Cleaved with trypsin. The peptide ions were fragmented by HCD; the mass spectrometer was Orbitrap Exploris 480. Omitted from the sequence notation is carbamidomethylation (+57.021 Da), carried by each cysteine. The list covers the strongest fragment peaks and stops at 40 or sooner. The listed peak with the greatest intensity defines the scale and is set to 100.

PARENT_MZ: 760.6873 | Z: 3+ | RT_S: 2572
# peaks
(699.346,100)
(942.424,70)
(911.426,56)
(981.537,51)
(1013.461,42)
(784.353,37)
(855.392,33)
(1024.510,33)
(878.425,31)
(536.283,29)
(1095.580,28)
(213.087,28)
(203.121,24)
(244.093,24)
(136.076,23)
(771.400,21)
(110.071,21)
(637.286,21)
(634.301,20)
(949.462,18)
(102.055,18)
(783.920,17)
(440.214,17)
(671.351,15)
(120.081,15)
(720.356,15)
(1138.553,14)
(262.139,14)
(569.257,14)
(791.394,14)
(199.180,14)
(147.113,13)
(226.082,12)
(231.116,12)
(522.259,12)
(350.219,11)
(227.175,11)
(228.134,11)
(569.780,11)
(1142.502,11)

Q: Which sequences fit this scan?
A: VLHDAYPDLNEASAFDM(+15.99)IDK [0.99]

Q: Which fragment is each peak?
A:
102.055  immonium E
110.071  immonium H
120.081  immonium F
136.076  immonium Y
147.113  y1
213.087  int. PD
226.082  int. NE-H2O
228.134  int. LN
244.093  int. NE
262.139  y2
350.219  b3
440.214  int. PDLN
522.259  y4
536.283  b5
569.257  int. PDLNE
569.780  b10++
634.301  b11++
637.286  y5
671.351  a6
699.346  b6
720.356  y6-CH4SO
784.353  y6
791.394  y7-CH4SO
855.392  y7
878.425  y8-CH4SO
911.426  b8
942.424  y8
949.462  y9-CH4SO
1013.461  y9
1024.510  b9
1138.553  b10
1142.502  y10

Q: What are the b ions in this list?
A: b3, b5, b6, b8, b9, b10 and b11.

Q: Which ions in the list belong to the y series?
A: y1, y2, y4, y5, y6, y7, y8, y9 and y10.